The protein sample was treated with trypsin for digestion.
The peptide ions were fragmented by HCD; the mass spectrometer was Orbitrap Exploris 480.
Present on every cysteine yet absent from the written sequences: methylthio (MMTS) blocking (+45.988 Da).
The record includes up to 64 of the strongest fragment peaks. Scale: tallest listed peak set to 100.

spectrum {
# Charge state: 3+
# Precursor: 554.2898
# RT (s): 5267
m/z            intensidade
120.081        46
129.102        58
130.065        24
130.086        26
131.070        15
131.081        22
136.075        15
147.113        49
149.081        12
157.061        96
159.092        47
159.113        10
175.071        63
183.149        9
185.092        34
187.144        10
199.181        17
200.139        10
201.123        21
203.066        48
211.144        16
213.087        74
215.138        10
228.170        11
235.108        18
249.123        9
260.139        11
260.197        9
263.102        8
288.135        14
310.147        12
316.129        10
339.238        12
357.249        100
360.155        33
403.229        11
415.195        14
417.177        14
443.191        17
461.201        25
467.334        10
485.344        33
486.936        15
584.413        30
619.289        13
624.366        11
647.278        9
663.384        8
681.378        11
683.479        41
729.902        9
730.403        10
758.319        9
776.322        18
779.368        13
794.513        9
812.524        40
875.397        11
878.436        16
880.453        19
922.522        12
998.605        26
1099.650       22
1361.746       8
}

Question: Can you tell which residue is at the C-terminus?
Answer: K (lysine).

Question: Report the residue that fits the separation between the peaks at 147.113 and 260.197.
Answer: Peak-to-peak difference 113.084; matches leucine or isoleucine (L/I), residue mass 113.084.

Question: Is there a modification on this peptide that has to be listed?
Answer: No modification to report.

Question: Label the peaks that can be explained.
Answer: 147.113 -> y1 +K, 260.197 -> y2 +L, 357.249 -> y3 +P, 485.344 -> y4 +K, 584.413 -> y5 +V, 683.479 -> y6 +V, 812.524 -> y7 +E, 998.605 -> y8 +W, 1099.650 -> y9 +T, 1361.746 -> y11 +DF, 681.378 -> y11²⁺, 729.902 -> y12²⁺ +P, 486.936 -> y12³⁺, 203.066 -> b2 +SD, 129.102 -> y1-H2O, 130.086 -> y1-NH3, 339.238 -> y3-H2O, 467.334 -> y4-H2O, 794.513 -> y7-H2O, 175.071 -> a2, 183.149 -> PL-CO internal, 185.092 -> DP-CO internal, 211.144 -> PL internal, 213.087 -> DP internal, 228.170 -> VK internal, 235.108 -> DF-CO internal, 249.123 -> FT internal, 260.139 -> TW-CO internal, 263.102 -> DF internal, 288.135 -> TW internal, 316.129 -> WE internal, 360.155 -> PDF internal, 415.195 -> WEV internal, 417.177 -> TWE internal, 461.201 -> PDFT internal, 647.278 -> PDFTW internal, 776.322 -> PDFTWE internal, 120.081 -> immonium F, 159.092 -> immonium W, 730.403 -> y12²⁺ iso1

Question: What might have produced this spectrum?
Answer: SDPDFTWEVVKPLK
Confidence in the match: 99%
Looks chimeric with: LGEHNIDVLEGNEQFINAAK, charge 4, m/z 553.53; its peaks: 403.229 -> y4, 663.384 -> y6, 779.368 -> b7, 878.436 -> b8